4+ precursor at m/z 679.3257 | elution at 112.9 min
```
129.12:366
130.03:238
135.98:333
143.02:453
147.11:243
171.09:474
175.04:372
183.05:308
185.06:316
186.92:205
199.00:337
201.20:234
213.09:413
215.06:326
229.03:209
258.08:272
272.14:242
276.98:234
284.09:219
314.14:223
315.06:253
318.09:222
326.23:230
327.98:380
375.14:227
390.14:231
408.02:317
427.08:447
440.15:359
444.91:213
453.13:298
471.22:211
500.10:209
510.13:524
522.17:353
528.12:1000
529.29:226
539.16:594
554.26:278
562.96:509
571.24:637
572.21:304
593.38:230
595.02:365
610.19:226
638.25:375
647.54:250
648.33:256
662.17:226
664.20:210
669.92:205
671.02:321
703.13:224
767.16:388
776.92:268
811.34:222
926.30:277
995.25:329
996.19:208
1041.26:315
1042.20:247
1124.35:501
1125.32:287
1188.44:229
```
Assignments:
175.04: y1
440.15: y3
539.16: y4
638.25: y5
767.16: y6
995.25: y8
1124.35: y9
669.92: y11(2+)
258.08: b2
315.06: b5(2+)
453.13: b7(2+)
427.08: b3-NH3
610.19: b5-H2O
996.19: y8 iso1
1125.32: y9 iso1
First choice: EKWLAEM(ox)EMPDTLEDLEVVQHR
Probability: 55%
Runners-up: EKWLAEMEM(ox)PDTLEDLEVVQHR (prob. 45%)
Protein's organism: Homo sapiens

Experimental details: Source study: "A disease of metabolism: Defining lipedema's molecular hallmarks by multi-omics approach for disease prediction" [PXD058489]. The sample material stems from Homo sapiens. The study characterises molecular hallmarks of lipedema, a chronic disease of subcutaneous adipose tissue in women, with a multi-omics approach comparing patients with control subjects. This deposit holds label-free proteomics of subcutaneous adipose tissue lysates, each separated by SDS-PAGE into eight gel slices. Digestion: trypsin. Measurements were performed with Orbitrap Fusion Lumos as the instrument. Fragment tolerance: 0.5 m/z.